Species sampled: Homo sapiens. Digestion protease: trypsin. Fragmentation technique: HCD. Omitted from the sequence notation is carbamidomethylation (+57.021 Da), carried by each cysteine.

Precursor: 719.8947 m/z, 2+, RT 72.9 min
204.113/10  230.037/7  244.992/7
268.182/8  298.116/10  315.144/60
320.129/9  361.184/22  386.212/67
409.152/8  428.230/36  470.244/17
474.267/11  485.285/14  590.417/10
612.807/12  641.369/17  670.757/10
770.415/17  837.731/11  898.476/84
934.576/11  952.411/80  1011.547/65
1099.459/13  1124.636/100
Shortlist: {"WQLIQEGVVPNR": 0.99}
Chemical formula: C65H103N19O18; Calculated monoisotopic mass: 1437.7728 Da; Precursor error: +1.4 ppm; Bond coverage: 7 of 11; Organism: Homo sapiens
Matched peaks: 1124.636 y10, 898.476 y8, 386.212 y3, 1011.547 y9, 315.144 b2, 428.230 b3, 641.369 y6, 770.415 y7, 485.285 y4, 298.116 b2-NH3